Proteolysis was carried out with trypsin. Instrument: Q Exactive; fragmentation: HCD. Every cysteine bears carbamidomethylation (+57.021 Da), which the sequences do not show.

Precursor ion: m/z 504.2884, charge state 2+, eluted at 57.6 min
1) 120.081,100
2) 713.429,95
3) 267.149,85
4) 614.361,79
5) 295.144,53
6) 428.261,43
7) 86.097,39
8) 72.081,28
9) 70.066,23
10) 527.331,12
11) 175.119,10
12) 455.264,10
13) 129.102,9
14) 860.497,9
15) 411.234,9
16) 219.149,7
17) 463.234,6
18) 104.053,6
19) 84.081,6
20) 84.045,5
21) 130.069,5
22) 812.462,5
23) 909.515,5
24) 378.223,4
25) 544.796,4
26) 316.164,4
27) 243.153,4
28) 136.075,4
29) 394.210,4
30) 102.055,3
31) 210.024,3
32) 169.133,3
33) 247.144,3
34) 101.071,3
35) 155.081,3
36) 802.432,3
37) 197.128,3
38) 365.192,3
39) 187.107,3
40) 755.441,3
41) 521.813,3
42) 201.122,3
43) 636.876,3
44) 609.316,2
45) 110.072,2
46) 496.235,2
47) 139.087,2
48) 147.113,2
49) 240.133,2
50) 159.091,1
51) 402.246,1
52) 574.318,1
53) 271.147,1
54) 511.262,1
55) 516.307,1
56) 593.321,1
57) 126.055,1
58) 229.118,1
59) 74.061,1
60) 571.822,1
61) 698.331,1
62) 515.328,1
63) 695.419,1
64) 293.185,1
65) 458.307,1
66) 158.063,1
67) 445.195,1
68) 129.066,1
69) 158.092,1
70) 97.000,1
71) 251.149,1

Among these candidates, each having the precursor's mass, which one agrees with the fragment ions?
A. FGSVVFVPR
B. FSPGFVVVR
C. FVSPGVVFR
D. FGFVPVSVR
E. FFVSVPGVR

Option: E; peptide: FFVSVPGVR. b and y ions with a match: 3 for A, 2 for B, 3 for C, 3 for D and 8 for E.

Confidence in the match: firm, 99%
Fragment annotation:
m/z 70.066: P immonium
m/z 72.081: V immonium
m/z 120.081: F immonium
m/z 155.081: int(PG)
m/z 158.092: y1-NH3
m/z 169.133: int(VP-CO)
m/z 175.119: y1
m/z 187.107: int(VS)
m/z 197.128: int(VP)
m/z 219.149: int(FV-CO)
m/z 247.144: int(FV)
m/z 267.149: a2
m/z 295.144: b2
m/z 394.210: b3
m/z 411.234: y4-NH3
m/z 428.261: y4
m/z 463.234: b4-H2O
m/z 527.331: y5
m/z 614.361: y6
m/z 695.419: y7-H2O
m/z 713.429: y7
m/z 860.497: y8